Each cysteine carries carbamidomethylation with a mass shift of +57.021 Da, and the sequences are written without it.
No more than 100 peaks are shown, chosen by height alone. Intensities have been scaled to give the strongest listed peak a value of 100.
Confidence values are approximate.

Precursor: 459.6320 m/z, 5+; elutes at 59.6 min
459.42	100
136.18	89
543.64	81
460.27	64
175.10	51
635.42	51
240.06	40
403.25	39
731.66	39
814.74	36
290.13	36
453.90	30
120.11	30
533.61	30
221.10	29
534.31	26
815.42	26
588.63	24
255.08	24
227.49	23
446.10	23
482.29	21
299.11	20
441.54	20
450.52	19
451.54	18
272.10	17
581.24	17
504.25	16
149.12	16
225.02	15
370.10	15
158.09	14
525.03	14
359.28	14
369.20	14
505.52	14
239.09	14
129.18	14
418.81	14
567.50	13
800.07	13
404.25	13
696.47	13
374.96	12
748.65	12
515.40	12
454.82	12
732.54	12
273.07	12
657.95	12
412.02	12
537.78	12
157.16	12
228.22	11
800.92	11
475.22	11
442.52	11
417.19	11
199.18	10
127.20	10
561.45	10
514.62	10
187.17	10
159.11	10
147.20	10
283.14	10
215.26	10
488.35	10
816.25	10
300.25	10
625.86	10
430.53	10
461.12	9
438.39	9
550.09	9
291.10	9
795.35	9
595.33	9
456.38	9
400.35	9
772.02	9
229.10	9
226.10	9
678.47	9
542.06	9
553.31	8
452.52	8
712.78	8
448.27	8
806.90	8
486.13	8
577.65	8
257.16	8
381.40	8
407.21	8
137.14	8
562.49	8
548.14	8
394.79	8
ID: DRPLLTHFDRN[Deamidated]GFGYTLDR (95%)
Modified residues: deamidation on N11
Calculated mass: 2293.1240 Da
Mass error: -0.2 ppm
Matched intensity: 31%
Backbone bonds with an ion: 11 of 18
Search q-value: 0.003
Order taken from the database: D1-P3, D9-G14
Annotated peaks: 136.18 is Imm-Y, 543.64 is b14^3, 175.10 is y1, 403.25 is y3, 731.66 is y12^2, 814.74 is b14^2, 290.13 is y2, 120.11 is Imm-F, 533.61 is y13^3, 482.29 is b4, 272.10 is b2 or y2-H2O, 504.25 is y4, 369.20 is b3, 800.07 is y13^2, 404.25 is y3 iso1, 696.47 is b6, 657.95 is y11^2, 595.33 is b5

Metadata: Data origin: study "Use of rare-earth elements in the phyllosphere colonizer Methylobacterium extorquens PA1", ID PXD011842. Species: Methylorubrum extorquens PA1. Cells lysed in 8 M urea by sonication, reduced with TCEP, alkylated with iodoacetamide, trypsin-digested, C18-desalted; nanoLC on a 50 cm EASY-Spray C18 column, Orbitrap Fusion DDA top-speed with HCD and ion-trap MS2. Experimental condition: strain: PA1; material: bacterial cells; setting: in planta (Arabidopsis thaliana phyllosphere). Digestion protease: trypsin. Mass spectrometer: Orbitrap Fusion. Fragmentation method: HCD. MS2 resolution: low (0.5 m/z tolerance).